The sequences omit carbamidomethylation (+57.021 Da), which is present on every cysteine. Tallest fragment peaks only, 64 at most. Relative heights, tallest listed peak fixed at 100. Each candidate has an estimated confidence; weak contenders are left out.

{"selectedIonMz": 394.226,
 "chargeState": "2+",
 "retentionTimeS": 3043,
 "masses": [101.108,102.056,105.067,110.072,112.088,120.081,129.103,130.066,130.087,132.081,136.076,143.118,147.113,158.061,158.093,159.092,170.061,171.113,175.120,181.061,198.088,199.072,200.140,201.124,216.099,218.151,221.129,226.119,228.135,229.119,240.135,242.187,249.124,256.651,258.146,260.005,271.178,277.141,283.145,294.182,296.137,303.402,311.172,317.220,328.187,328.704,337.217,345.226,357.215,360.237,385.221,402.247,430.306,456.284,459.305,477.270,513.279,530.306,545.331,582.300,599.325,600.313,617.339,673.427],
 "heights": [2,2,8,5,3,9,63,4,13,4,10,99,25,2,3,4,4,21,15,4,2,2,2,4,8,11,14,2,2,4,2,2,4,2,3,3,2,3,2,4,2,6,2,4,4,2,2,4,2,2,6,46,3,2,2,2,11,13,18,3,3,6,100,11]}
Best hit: GISQGGLR - near certain
PTMs: none
Formula: C32H58N12O11
Calculated mass: 786.4348 Da
Explained intensity: 56%
Protein's organism: Drosophila melanogaster
Order not shown by the fragments: G1-I2, G6-L7
Identified fragments: 617.339 -> y6, 143.118 -> a2, 402.247 -> y4, 171.113 -> b2, 175.120 -> y1, 530.306 -> y5, 513.279 -> y5-NH3, 216.099 -> internal SQ, 600.313 -> y6-NH3, 385.221 -> prec-H2O++, 201.124 -> internal IS, 345.226 -> y3, 258.146 -> b3, 599.325 -> y6-H2O, 158.093 -> y1-NH3, 112.088 -> imm. R-NH3, 198.088 -> internal SQ-H2O, 240.135 -> b3-H2O, 228.135 -> internal GGL, 271.178 -> y2-NH3

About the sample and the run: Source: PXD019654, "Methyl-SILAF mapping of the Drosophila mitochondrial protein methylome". Origin (species): Drosophila melanogaster. The proteins had been digested by trypsin. Frag. method: HCD.